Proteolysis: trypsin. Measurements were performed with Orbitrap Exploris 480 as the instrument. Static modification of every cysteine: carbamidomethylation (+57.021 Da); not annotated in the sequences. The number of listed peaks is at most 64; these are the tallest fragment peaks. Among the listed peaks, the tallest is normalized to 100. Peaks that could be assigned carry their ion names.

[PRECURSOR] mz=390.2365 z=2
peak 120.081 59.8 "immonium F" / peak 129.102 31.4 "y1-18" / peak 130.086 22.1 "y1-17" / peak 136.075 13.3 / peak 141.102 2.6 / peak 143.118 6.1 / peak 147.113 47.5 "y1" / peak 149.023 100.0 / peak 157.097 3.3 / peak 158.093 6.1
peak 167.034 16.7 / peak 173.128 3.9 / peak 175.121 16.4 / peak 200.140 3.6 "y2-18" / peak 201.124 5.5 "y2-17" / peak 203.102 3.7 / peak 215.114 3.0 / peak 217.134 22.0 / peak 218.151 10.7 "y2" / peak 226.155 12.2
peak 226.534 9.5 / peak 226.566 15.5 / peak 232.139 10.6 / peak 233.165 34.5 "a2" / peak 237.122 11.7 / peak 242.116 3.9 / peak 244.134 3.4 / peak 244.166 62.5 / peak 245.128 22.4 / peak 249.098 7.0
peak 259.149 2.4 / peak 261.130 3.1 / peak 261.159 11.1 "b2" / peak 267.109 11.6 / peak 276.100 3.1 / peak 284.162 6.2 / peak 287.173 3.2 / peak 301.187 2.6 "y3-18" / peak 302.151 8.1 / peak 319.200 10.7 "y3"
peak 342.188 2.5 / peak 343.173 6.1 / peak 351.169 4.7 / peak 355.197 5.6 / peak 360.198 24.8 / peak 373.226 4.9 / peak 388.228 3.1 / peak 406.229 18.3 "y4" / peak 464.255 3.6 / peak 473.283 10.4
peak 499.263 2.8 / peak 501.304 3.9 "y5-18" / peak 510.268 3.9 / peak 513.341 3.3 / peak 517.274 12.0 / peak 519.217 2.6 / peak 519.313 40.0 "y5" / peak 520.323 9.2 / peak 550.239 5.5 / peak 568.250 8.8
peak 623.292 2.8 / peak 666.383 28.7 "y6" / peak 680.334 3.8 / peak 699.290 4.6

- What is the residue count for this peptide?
  The peptide is 7 residues long.

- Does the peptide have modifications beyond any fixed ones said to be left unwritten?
  No modification to report.

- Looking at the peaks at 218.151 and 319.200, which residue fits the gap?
  They sit 101.049 apart, and that matches threonine (T) (residue mass 101.048).

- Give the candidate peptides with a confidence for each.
  IFLSTAK [high]

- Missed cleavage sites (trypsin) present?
  The peptide contains none.

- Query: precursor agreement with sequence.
  The m/z should be 390.2367 in theory, so the error is -0.6 ppm.

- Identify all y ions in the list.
  y1, y2, y3, y4, y5 and y6.

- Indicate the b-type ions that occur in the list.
  b2.